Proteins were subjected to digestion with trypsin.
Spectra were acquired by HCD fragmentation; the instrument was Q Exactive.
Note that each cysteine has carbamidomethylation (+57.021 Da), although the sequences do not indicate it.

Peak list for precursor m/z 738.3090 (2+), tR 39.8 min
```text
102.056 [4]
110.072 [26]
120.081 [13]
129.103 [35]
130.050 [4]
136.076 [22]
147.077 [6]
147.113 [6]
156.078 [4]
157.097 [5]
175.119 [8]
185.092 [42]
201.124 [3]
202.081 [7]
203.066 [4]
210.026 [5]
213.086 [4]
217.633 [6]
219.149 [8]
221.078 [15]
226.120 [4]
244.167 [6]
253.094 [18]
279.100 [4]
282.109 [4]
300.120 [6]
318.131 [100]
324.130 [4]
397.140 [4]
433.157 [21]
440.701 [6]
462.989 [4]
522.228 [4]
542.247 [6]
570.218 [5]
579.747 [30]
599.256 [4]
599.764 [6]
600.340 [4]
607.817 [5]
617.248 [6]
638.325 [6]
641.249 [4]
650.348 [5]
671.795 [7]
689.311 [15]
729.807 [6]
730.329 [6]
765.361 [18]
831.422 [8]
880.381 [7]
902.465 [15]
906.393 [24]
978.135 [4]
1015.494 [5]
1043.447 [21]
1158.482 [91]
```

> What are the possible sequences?
YDDGDRIAHDPSD
Confidence in the match: 0.99
Other possibilities: none found

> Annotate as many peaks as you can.
221.08 [y2] | 318.13 [y3] | 433.16 [y4] | 570.22 [y5] | 641.25 [y6] | 599.26 [y11++] | 279.10 [b2] | 906.39 [b8] | 1043.45 [b9] | 522.23 [b9++] | 1158.48 [b10] | 579.75 [b10++] | 671.80 [b12++] | 203.07 [y2-H2O] | 300.12 [y3-H2O] | 157.10 [internal PS-CO] | 185.09 [internal PS] | 213.09 [internal DP] | 253.09 [internal HD] | 324.13 [internal AHD] | 110.07 [immonium H] | 136.08 [immonium Y]

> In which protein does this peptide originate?
Tudor domain-containing protein (NEMVEDRAFT_v1g247841, A7SWQ8), residues 462 to 474; the same sequence is also encoded elsewhere (other genes: 1).

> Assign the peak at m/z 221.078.
That peak, m/z 221.078, is y2: the last 2 residues (SD), charge 1+.

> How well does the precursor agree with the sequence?
The computed m/z is 738.3053; the error is therefore +5.0 ppm.